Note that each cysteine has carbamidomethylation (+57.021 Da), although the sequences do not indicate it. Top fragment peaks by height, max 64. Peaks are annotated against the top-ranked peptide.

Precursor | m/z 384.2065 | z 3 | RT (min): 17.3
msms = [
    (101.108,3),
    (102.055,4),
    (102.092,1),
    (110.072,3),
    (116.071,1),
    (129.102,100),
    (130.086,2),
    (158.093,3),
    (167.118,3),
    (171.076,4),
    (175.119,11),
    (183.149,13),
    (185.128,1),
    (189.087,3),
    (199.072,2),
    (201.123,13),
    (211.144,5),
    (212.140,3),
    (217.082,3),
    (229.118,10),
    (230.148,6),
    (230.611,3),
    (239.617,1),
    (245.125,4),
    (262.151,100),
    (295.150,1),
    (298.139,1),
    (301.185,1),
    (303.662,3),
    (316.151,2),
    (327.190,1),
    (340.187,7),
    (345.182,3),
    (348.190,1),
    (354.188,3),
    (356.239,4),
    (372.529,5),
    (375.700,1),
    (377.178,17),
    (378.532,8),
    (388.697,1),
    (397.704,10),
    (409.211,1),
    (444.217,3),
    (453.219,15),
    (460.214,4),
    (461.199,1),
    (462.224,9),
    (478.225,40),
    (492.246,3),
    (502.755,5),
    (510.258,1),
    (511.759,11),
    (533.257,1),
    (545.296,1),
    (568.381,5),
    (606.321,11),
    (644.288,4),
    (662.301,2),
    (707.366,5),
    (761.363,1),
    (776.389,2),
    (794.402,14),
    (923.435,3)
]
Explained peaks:
mz,ion
101.108,a1
102.055,imm E
158.093,y1-NH3
171.076,int ST-H2O
175.119,y1
189.087,int ST
199.072,int ES-H2O
201.123,int VE-CO
211.144,b2-NH3
212.140,int TK-H2O
217.082,int ES
229.118,int VE
230.148,int TK
230.611,y4-H2O++
239.617,y4++
245.125,y2-NH3
262.151,y2
295.150,y5-NH3++
298.139,int VES-H2O
303.662,y5++
316.151,int VES
340.187,b3-NH3
345.182,y6-H2O++
354.188,y6++
377.178,y3
378.532,prec-NH3+++
388.697,y7-H2O++
397.704,y7++
453.219,y8-H2O++
460.214,y4-H2O
461.199,y4-NH3
462.224,y8++
478.225,y4
502.755,y9-H2O++
511.759,y9++
545.296,b5
606.321,y5
707.366,y6
776.389,y7-H2O
794.402,y7
923.435,y8
Peptide: KVESTKTDSR, firm, 99%
Chemical formula: C46H83N15O19
Mass error: -1.1 ppm
Share of listed intensity explained: 69%
Protein match: Peptidyl-prolyl cis-trans isomerase B (PPIB, P23284)
Observed mass: 1149.598 Da
Order not shown by the fragments: none

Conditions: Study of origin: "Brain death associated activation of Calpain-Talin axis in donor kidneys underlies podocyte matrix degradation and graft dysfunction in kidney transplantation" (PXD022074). The sample was obtained from Homo sapiens. Recorded for this sample: run type: fraction series; material: kidney cortex biopsy, pooled; fraction: gel slice 20. Digestion: trypsin. Which instrument? Q Exactive HF.